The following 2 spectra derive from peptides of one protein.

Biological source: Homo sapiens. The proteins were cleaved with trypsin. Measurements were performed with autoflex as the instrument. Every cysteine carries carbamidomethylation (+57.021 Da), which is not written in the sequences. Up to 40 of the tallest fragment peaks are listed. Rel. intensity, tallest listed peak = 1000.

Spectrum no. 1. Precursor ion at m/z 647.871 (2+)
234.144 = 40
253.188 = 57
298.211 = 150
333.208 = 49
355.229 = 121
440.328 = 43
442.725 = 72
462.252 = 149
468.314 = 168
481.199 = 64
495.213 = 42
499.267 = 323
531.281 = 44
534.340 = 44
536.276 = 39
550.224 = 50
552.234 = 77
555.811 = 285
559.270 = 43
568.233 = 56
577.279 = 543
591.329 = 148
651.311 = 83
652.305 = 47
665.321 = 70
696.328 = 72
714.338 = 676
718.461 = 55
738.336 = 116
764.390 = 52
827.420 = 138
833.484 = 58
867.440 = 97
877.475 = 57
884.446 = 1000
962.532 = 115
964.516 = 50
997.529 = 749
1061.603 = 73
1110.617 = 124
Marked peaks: y2 +SK at 234.144, y3 +V at 333.208, y4 +E at 462.252, y5 +N[Deamidated] at 577.279, y6 +H at 714.338, y7 +I at 827.420, y8 +G at 884.446, y8++ at 442.725, y9 +L at 997.529, y9++ at 499.267, y10 +I at 1110.617, y10++ at 555.811, y11++ +A at 591.329, b3 +LAI at 298.211, b5 +LG at 468.314, b7 +IH at 718.461, b8 +N[Deamidated] at 833.484, b9 +E at 962.532, b10 +V at 1061.603, y5-H2O at 559.270, y6-H2O at 696.328, int. HN[Deamidated]EV at 481.199
Putative peptide: LAILGIHN[Deamidated]EVSK
Assignment confidence: 99%

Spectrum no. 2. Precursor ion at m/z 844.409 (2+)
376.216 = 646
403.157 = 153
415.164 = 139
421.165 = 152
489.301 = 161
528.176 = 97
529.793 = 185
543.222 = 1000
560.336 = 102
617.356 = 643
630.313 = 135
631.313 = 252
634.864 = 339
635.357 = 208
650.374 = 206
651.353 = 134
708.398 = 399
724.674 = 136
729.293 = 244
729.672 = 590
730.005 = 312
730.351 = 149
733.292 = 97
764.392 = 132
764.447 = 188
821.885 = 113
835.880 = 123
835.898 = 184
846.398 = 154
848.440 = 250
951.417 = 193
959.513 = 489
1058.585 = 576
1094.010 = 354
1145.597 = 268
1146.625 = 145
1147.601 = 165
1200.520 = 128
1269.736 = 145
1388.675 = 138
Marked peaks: y3 +TQK at 376.216, y4 +L at 489.301, y5 +A at 560.336, y6 +G at 617.356, y9 +DNL at 959.513, y10 +W at 1145.597, y12 +DQ at 1388.675, b3 +[Delta:H(2)C(2)]-ICD at 415.164, b4 +Q at 543.222, b5 +W at 729.293, p-NH3++ at 835.898
Putative peptide: [Delta:H(2)C(2)]-ICDQWDNLGALTQK
Assignment confidence: 90%

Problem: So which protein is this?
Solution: Alpha-actinin-1 (ACTN1, P12814).

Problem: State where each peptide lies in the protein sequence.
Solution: ICDQWDNLGALTQK (479-492), LAILGIHNEVSK (566-577).

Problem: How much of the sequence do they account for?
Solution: That is 26 of 892 residues, so 3%.